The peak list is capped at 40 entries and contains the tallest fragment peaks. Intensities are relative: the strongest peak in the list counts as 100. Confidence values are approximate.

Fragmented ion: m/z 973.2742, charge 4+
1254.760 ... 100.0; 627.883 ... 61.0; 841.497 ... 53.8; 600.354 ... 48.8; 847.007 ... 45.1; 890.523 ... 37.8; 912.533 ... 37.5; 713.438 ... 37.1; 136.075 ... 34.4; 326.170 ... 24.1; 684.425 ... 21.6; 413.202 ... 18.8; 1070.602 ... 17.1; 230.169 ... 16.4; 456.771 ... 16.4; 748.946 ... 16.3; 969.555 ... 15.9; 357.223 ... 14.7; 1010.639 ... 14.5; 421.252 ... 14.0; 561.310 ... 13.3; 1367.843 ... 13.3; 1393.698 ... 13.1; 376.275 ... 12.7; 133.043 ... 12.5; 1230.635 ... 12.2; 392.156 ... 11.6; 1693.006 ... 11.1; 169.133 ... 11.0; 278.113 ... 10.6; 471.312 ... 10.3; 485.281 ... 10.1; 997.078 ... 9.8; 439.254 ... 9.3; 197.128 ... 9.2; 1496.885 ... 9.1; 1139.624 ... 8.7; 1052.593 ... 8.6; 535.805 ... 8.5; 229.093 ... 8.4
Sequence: (+229.16)-VAAELQAGTC(+57.02)YINNYNVSPVELPFGGYK(+229.16)K(+229.16) (0.99)
Mods: a TMT 6/10/11-plex tag on the N-terminus, carbamidomethylation on C10, a TMT 6/10/11-plex tag on K28 and a TMT 6/10/11-plex tag on K29; Elemental formula: C169[13C]12H280N39[15N]3O50S; Calculated monoisotopic mass: 3889.0693 Da; Precursor mass error: -0.4 ppm; Bond coverage: 17 of 28; Species: Mus musculus; Observed mass: 3889.068 Da
Assigned peaks:
1254.760 ... 100.0 <y7>; 627.883 ... 61.0 <y7^2+>; 841.497 ... 53.8 <b6>; 600.354 ... 48.8 <b4>; 847.007 ... 45.1 <y11^2+>; 890.523 ... 37.8 <y12^2+>; 912.533 ... 37.5 <b7>; 713.438 ... 37.1 <b5>; 136.075 ... 34.4 <immonium Y>; 326.170 ... 24.1 <internal PVE>; 684.425 ... 21.6 <y8^2+>; 413.202 ... 18.8 <internal SPVE>; 1070.602 ... 17.1 <b9>; 230.169 ... 16.4 <whole tag>; 456.771 ... 16.4 <?>; 748.946 ... 16.3 <y9^2+>; 969.555 ... 15.9 <b8>; 357.223 ... 14.7 <?>; 1010.639 ... 14.5 <y5>; 421.252 ... 14.0 <?>; 561.310 ... 13.3 <?>; 1367.843 ... 13.3 <y8>; 1393.698 ... 13.1 <b11>; 376.275 ... 12.7 <y1>; 133.043 ... 12.5 <immonium C(cam)>; 1230.635 ... 12.2 <b10>; 392.156 ... 11.6 <internal NNY>; 1693.006 ... 11.1 <y11>; 169.133 ... 11.0 <internal PV-CO>; 278.113 ... 10.6 <internal NY>; 471.312 ... 10.3 <b3>; 485.281 ... 10.1 <?>; 997.078 ... 9.8 <y14^2+>; 439.254 ... 9.3 <internal PVEL>; 197.128 ... 9.2 <internal PV>; 1496.885 ... 9.1 <y9>; 1139.624 ... 8.7 <?>; 1052.593 ... 8.6 <b9-H2O>; 535.805 ... 8.5 <?>; 229.093 ... 8.4 <internal NN>

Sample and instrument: The sample was sourced from Mus musculus. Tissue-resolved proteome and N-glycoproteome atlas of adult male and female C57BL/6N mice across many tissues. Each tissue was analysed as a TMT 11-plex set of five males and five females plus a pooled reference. Tissue lysis in RIPA, acetone precipitation, trypsin digestion, TMT11plex labelling, ZIC-HILIC glycopeptide enrichment; Vanquish Neo nanoLC, Orbitrap Exploris 240, DDA stepped HCD. Recorded for this sample: strain: C57BL/6N; sex: male and female mixed in TMT set. The enzyme used for digestion was trypsin. Fragmentation: HCD; instrument: Orbitrap Exploris 240.